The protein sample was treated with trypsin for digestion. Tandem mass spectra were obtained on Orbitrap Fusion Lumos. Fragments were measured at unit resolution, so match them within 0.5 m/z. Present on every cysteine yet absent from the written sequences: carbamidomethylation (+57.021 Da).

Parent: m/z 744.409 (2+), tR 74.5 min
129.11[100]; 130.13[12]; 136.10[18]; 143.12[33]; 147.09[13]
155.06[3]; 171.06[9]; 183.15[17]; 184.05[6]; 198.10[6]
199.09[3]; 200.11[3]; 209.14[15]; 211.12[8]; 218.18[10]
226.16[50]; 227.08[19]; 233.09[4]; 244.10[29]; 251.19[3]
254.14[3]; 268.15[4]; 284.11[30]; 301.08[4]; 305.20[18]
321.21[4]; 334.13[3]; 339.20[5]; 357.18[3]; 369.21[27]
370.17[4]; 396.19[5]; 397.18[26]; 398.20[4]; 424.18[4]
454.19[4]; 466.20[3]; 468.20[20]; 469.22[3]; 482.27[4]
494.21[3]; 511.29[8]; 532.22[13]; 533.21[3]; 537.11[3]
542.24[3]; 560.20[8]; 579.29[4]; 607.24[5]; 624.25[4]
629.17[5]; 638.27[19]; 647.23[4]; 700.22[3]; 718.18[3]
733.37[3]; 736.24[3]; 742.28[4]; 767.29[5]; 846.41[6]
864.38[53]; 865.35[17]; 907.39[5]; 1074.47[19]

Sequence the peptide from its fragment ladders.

The precursor sits at m/z 744.409 with charge 2+, so the neutral mass is 1486.803 Da.

In the y series, reading runs from the C-terminus and begins at water plus a proton (19.018):
y1 147.09: +128.07 = K/Q
y2 218.18: +71.09 = A
y3 305.20: +87.02 = S
y4 468.20: +163.00 = Y
y6 638.27: +170.07 = a mass that would fit A + V, or G + L/I
y7 767.29: +129.02 = E
y8 864.38: +97.09 = P
y10 1074.47: +210.09 = a mass that would fit L/I + P
Last y ion to whole peptide (MH+): 413.34 = residues left unassigned

b series, N-terminal end first, starting from the mass of a proton (1.007):
b2 171.06: +170.05 = a mass that would fit A + V, or G + L/I
b? 511.29: +340.23 = residues left unassigned
b? 624.25: +112.96 = L/I
b? 907.39: +283.14 = a mass that would fit P + W

Across the two ladders, b 171.06 to the complement of y 1074.47: 243.29 = a mass that would fit D + K/Q, or E + N, or G + W, or R + S
Across the two ladders, b 511.29 to the complement of y 1074.47: 96.94 = P
Across the two ladders, b 907.39 to the complement of y 638.27: 56.84 = G
Across the two ladders, b 907.39 to the complement of y 468.20: 113.23 = L/I

What the steps support is <gap 170.05><gap 243.29>PLPEGLYSA(K/Q); they leave the rest open. Each L may be isoleucine.

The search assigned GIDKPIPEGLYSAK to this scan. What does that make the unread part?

- GI: calculated 170.106, observed 170.05
- DK: calculated 243.122, observed 243.29
The whole peptide comes to 1486.803 Da, against 1486.803 measured.

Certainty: very strong, 99%
Labelled peaks: y1 (147.09), y2 (218.18), y3 (305.20), y4 (468.20), y6 (638.27), y7 (767.29), y8 (864.38), y10 (1074.47), b2 (171.06), b5 (511.29), b6 (624.25), b9 (907.39), y1-H2O (129.11), y2-H2O (200.11), y8-H2O (846.41), b3-H2O (268.15), b4-H2O (396.19), b4-NH3 (397.18), b5-NH3 (494.21), b6-NH3 (607.24), a2 (143.12), Y immonium (136.10), b4-NH3 13C (398.20), y4 13C (469.22), y8 13C (865.35)